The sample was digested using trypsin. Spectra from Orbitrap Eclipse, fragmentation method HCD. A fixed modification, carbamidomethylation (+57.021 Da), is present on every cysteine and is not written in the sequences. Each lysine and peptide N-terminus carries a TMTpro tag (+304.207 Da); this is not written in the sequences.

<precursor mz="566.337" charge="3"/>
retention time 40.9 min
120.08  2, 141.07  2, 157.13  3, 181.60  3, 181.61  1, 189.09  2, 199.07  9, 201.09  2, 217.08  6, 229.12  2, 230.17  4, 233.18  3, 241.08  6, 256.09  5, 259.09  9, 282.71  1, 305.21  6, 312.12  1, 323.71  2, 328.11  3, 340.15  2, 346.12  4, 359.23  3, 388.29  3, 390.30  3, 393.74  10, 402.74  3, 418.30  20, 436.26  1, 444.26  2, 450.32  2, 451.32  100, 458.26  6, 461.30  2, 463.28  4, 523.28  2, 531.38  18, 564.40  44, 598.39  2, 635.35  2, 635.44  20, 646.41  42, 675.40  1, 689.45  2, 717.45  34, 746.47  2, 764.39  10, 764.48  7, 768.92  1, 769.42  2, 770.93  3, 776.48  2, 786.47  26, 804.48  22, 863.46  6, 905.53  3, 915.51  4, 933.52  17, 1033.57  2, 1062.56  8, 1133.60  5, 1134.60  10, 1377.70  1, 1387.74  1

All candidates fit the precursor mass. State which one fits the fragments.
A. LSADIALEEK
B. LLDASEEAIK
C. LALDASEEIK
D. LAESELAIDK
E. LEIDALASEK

(B)

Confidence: 99%
What each peak is:
int. SE-CO: 189.09
int. SE-H2O: 199.07
int. EA: 201.09
int. SE: 217.08
int. LD: 229.12
int. EE-H2O: 241.08
int. EE: 259.09
y2^2+: 282.71
whole tag: 305.21
int. SEE-H2O: 328.11
int. SEE: 346.12
a1: 390.30
b1: 418.30
y1: 451.32
b2: 531.38
y2: 564.40
y3: 635.44
b3: 646.41
a4: 689.45
b4: 717.45
y4-H2O: 746.47
y4: 764.48
a5: 776.48
b5-H2O: 786.47
b5: 804.48
a6: 905.53
b6-H2O: 915.51
b6: 933.52
b7: 1062.56
b8: 1133.60